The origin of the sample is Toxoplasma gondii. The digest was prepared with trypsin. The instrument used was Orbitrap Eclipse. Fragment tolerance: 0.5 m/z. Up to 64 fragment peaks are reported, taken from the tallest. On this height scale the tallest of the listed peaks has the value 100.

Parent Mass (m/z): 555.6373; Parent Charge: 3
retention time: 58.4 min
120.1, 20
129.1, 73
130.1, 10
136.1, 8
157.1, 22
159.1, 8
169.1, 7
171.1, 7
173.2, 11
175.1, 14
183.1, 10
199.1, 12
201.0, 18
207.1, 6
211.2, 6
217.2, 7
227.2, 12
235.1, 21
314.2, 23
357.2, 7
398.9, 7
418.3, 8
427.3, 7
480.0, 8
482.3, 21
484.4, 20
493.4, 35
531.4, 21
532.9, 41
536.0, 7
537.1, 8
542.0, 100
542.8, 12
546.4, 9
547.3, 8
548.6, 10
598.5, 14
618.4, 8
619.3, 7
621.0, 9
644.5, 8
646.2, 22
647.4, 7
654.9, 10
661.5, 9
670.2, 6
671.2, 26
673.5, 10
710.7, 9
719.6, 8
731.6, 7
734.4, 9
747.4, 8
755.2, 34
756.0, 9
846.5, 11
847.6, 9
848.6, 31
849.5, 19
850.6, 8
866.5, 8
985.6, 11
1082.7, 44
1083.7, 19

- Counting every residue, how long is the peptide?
  Residues: 16.

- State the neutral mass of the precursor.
  Multiplying (m/z − 1.00728) by 3 gives a neutral mass of 1663.890 Da.

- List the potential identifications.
  GVAELLPHTESVASVR [0.99]

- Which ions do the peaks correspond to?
  542.0 (y10^2+), 129.1 (a2), 1082.7 (y10), 532.9 (y10-H2O^2+), 493.4 (y9^2+), 755.2 (y14^2+), 848.6 (y8), 157.1 (b2), 531.4 (y5), 484.4 (y9-H2O^2+), 849.5 (y8 isotope), 1083.7 (y10 isotope), 598.5 (y11^2+), 175.1 (y1), 985.6 (y9), 654.9 (y12^2+), 747.4 (y7), 719.6 (y13^2+), 618.4 (y6), 357.2 (b4)

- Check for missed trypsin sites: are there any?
  Missed cleavages: none.